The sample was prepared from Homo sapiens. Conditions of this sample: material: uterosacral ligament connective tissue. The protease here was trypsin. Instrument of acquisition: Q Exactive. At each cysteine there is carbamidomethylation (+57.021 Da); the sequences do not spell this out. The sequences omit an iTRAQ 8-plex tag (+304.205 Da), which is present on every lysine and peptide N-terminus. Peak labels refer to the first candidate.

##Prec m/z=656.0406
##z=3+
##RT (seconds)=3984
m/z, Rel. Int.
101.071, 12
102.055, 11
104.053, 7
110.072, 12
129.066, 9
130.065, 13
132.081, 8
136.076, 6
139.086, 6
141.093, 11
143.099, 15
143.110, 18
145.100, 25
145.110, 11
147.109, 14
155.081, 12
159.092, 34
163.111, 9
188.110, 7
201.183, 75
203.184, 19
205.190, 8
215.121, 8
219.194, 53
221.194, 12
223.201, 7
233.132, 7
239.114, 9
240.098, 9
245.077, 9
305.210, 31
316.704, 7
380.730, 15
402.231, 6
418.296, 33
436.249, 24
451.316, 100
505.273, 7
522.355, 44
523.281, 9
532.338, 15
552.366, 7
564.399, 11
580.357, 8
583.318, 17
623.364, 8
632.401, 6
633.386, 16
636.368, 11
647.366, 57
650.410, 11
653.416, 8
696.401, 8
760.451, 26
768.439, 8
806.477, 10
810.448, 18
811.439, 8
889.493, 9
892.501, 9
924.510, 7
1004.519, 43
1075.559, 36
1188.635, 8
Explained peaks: 451.32 y1 | 522.36 y2 | 650.41 y3 | 418.30 b1 | 532.34 b2 | 647.37 b3 | 760.45 b4 | 889.49 b5 | 1004.52 b6 | 1075.56 b7 | 1188.64 b8 | 632.40 y3-H2O | 633.39 y3-NH3 | 101.07 immonium Q | 102.06 immonium E | 305.21 cleaved tag
Best hit: LNDLEDALQQAK
Match confidence: confident
PTMs: only the fixed ones
Precursor mass error: +0.4 ppm
Intensity explained: 42%
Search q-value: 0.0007
Protein match: Keratin, type II cytoskeletal 1 (KRT1, P04264)
Protein's organism: Homo sapiens
Observed mass: 1965.100 Da
Order taken from the database: none